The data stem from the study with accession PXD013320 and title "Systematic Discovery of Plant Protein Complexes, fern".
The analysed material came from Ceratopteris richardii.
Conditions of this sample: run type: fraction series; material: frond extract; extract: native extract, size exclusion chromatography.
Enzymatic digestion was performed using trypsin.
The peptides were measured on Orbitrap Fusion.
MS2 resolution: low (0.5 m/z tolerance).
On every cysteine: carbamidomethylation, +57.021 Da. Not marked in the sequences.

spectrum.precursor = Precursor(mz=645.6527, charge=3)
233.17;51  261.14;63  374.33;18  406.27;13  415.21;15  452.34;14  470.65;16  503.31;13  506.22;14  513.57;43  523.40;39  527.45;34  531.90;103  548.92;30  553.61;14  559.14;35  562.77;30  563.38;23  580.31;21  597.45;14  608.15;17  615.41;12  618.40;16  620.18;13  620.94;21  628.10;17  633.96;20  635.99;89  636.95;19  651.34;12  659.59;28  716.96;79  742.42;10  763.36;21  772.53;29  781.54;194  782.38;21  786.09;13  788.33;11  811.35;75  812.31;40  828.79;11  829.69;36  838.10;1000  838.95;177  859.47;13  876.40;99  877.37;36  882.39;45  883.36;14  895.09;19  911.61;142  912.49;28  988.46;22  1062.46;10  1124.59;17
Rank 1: IFLEDGHQLACAQSFAK (near certain, 99%)
Modifications: only the fixed ones
Chemical formula: C86H131N23O26S
Monoisotopic mass: 1933.9356 Da
Share of listed intensity explained: 59%
Bond coverage: 8 of 16
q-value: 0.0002
Measured neutral mass: 1933.936 Da
Stretches of unproven order: G6-L9, C11-A12, Q13-K17
Identified fragments:
a2	233.17
b2	261.14
b9(2+)	527.45
y15(3+)	559.14
y5	580.31
b11-18(2+)	633.96
y12(2+)	659.59
y13(2+)	716.96
y14(2+)	781.54
y7	811.35
y15(2+)	838.10
y8	882.39
y8 iso1	883.36
y16(2+)	911.61